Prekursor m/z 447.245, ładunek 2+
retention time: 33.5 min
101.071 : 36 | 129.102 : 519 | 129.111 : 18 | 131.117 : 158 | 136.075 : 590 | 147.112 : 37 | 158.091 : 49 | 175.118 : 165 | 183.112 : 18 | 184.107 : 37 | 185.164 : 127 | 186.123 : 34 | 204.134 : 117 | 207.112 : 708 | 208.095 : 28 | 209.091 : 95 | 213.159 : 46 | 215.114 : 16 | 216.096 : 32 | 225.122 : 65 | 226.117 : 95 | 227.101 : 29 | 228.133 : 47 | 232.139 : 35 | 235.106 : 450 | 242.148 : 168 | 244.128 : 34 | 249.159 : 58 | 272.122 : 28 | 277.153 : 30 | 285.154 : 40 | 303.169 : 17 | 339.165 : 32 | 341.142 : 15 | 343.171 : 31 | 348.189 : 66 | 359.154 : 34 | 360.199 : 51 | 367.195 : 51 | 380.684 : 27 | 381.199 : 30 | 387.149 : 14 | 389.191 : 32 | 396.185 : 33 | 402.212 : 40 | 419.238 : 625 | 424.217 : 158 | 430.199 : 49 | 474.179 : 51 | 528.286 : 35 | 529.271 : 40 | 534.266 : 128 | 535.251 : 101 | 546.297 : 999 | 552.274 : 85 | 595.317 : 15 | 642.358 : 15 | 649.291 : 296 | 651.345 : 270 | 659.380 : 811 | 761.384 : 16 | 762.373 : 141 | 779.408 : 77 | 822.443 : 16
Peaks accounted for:
ion	m/z
y(1)	175.118
y(2)	232.139
y(3)	360.199
y(5)	546.297
y(6)	659.380
y(7)	822.443
b(2)	235.106
b(3)	348.189
y(1)-NH3	158.091
y(2)-NH3	215.114
y(3)-NH3	343.171
y(4)-NH3	430.199
y(5)-H2O	528.286
y(5)-NH3	529.271
y(6)-NH3	642.358
a(2)	207.112
internal-IV-CO	185.164
internal-IV	213.159
internal-SQ	216.096
internal-YI-CO	249.159
internal-YI	277.153
Imm-Q	101.071
Imm-R	129.111
Imm-Y	136.075
Leading candidate: AYIVSQGR (secure)
Modifications: none | Formula: C39H64N12O12 | Explained intensity: 54% | Backbone bonds with an ion: 6 of 7 | Protein: Lipopolysaccharide export system ATP-binding protein LptB (VC_2528, H9L4Q7) | Position in protein: 207-214 | Organism: Vibrio cholerae | Precursor neutral mass: 892.475 Da | Order not shown by the fragments: V4-S5

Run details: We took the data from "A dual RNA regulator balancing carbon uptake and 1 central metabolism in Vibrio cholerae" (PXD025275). The sample analysed here came from Vibrio cholerae O1 biovar El Tor str. N16961. Conditions of this sample: material: cell lysate immunoprecipitate; genotype: wild type with SPA-tagged vcdP over-expression plasmid; treatment: anti-FLAG pull-down; medium: LB; time: mid-log phase. Digestion: trypsin. Data were collected with HCD fragmentation on Q Exactive Plus.